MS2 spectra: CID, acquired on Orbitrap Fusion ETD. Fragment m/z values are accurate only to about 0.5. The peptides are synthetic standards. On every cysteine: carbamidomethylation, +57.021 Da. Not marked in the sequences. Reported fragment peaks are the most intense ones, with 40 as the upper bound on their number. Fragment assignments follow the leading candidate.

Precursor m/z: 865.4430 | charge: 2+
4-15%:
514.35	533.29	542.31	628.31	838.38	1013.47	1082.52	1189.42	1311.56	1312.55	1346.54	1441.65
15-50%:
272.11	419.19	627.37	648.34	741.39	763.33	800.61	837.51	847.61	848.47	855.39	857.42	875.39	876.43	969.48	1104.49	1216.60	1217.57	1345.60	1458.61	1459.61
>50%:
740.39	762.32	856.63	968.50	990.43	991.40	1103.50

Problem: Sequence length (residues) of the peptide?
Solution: A total of 15 residues.

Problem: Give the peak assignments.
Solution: 990.43 [y_8], 762.32 [y_6], 991.40 [y_8 isotope], 1103.50 [y_9], 740.39 [b_7], 968.50 [b_9], 856.63 [prec-H2O(2+)], 763.33 [y_6 isotope], 1459.61 [b_13 isotope], 1104.49 [y_9 isotope], 1458.61 [b_13], 627.37 [b_6], 969.48 [b_9 isotope], 741.39 [b_7 isotope], 855.39 [b_8], 272.11 [y_2], 648.34 [y_5], 875.39 [y_7], 419.19 [y_3], 1216.60 [y_10], 1345.60 [y_11], 1311.56 [b_12], 1312.55 [b_12 isotope], 1441.65 [b_13-NH3], 1346.54 [y_11 isotope], 533.29 [y_4], 1082.52 [b_10], 514.35 [b_5], 628.31 [b_6 isotope]

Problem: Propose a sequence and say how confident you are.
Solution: GVEVEIIDINDNFPR, firm

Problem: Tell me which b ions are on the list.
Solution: b5, b6, b7, b8, b9, b10, b12 and b13.

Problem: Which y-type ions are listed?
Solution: y2, y3, y4, y5, y6, y7, y8, y9, y10 and y11.

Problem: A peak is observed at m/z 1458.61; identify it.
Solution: The ion b_13 gives the peak at m/z 1458.61; it corresponds to the first 13 residues (GVEVEIIDINDNF), charge 1+.